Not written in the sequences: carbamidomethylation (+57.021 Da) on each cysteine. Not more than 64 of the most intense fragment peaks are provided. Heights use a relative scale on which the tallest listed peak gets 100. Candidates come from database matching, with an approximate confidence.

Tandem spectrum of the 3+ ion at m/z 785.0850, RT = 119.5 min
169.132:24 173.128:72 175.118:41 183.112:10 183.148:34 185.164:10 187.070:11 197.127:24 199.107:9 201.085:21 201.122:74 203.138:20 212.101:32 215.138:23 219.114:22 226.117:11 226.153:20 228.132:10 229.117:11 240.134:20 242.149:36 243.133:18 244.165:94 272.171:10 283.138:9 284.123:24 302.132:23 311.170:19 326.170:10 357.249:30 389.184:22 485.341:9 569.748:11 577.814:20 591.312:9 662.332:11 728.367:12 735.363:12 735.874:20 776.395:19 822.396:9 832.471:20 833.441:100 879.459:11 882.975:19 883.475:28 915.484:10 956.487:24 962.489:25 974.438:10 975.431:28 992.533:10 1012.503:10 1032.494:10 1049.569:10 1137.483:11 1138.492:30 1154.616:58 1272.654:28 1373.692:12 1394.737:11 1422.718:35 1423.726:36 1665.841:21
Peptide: SLLQM[+15.9949]VPLDEGTSERPLQVPK
Confidence: 90%
Calculated monoisotopic mass: 2352.2359 Da; Error: -1.2 ppm; Intensity explained: 34%; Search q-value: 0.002; Neutral mass: 2352.233 Da; Order taken from the database: S1-L2, L3-Q4, P7-L8, D9-V19, P20-K21
Fragment assignments:
mz,ion
173.13,a2
183.11,b2-H2O
201.12,b2
226.15,y2-H2O
244.17,y2
326.17,int(PLD)
389.18,int(LQM[+15.9949])
728.37,y13++
776.40,y14-NH3++
833.44,y15++
882.98,y16++
883.48,y16++ isotope
956.49,y17++

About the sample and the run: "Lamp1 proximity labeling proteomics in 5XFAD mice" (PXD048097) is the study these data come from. The sample was taken from Mus musculus. Protease for the digest: trypsin. Fragmentation by HCD; spectra measured on Q Exactive.